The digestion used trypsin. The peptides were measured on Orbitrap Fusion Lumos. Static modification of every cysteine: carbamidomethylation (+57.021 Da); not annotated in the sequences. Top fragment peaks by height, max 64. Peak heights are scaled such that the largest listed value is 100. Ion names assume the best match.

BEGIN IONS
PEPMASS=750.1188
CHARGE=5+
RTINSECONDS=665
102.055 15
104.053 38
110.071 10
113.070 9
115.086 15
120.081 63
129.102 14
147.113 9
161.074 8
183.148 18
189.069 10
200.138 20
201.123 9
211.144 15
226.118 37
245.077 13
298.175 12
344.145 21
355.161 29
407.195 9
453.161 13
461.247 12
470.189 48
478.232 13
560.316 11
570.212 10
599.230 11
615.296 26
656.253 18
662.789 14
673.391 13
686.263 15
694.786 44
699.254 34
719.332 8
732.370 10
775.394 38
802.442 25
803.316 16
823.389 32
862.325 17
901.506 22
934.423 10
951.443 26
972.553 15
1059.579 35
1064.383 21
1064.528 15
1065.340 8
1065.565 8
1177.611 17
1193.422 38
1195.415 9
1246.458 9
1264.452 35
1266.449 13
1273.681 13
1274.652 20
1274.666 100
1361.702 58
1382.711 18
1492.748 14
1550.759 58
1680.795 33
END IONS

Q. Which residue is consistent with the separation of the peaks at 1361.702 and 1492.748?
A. A residue mass of 131.040, that of methionine (M), matches the observed gap of 131.046.

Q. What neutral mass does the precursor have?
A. 3745.558 Da, found by subtracting 1.00728 from the m/z and multiplying the difference by 5.

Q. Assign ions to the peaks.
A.
y11: 1274.67
imm. F: 120.08
y12: 1361.70
PQED internal: 470.19
imm. M: 104.05
b10: 1193.42
y14^2: 775.39
PQ internal: 226.12
b11: 1264.45
b6: 699.25
y15: 1680.80
y7: 823.39
PQE internal: 355.16
y8: 951.44
y5: 615.30
b9: 1064.38
PQEDEG internal: 656.25
PL-28 internal: 183.15
y10: 1177.61
b7: 862.33
y9: 1064.53
PL internal: 211.14
imm. E: 102.06
y13: 1492.75
y1-18: 129.10
DE internal: 245.08
y4: 478.23
SPL internal: 298.18
PQEDE internal: 599.23
b5: 570.21
y8-17: 934.42
imm. H: 110.07
MG internal: 189.07
y1: 147.11
b11-18: 1246.46
y3: 407.20
MG-28 internal: 161.07

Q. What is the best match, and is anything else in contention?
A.
- SSEEHEYSDEAPQEDEGFMGMSPLLQAHHAMEK - near certain

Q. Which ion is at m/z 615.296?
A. The signal at m/z 615.296 corresponds to y5, namely the last 5 residues (HAMEK), charge 1+.

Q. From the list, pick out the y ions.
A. y1, y3, y4, y5, y7, y8, y9, y10, y11, y12, y13, y14 and y15.

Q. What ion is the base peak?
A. m/z 1274.666, ion y11, the last 11 residues (PLLQAHHAMEK), charge 1+.

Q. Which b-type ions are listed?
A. b5, b6, b7, b9, b10 and b11.